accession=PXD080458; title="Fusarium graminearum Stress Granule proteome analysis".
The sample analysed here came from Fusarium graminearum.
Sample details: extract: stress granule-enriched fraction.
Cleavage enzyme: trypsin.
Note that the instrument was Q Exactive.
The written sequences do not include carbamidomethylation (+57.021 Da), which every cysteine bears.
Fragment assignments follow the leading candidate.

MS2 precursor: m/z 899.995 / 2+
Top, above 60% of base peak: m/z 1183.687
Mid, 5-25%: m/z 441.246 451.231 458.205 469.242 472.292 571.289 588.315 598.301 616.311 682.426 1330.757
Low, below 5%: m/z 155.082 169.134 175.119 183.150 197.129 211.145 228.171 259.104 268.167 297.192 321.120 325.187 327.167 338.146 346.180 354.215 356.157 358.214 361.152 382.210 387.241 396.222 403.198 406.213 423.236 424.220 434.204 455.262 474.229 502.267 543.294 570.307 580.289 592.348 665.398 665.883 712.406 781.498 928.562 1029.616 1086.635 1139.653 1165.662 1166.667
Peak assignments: 175.119 (y1), 472.292 (y4), 682.426 (y6), 781.498 (y7), 928.562 (y8), 1029.616 (y9), 1086.635 (y10), 1183.687 (y11), 592.348 (y11^2), 1330.757 (y12), 665.883 (y12^2), 259.104 (b4), 356.157 (b5), 469.242 (b6), 616.311 (b7), 358.214 (y3-17), 455.262 (y4-17), 665.398 (y6-17), 1166.667 (y11-17), 338.146 (b5-18), 451.231 (b6-18), 598.301 (b7-18), 441.246 (a6), 588.315 (a7), 155.082 (internal GP), 169.134 (internal VP-28), 183.150 (internal PL-28), 197.129 (internal VP), 211.145 (internal PL), 268.167 (internal GPL), 325.187 (internal GGPL), 403.198 (internal FPGT), 502.267 (internal PGTFV)
Candidates:
* SGGGPLFPGTFVPLPLSR, confident, 99%
Formula: C85H131N21O22 | Monoisotopic mass: 1797.9778 Da | Organism: Gibberella zeae | Precursor neutral mass: 1797.975 Da | Stretches of unproven order: S1-G4, P13-L14, P15-S17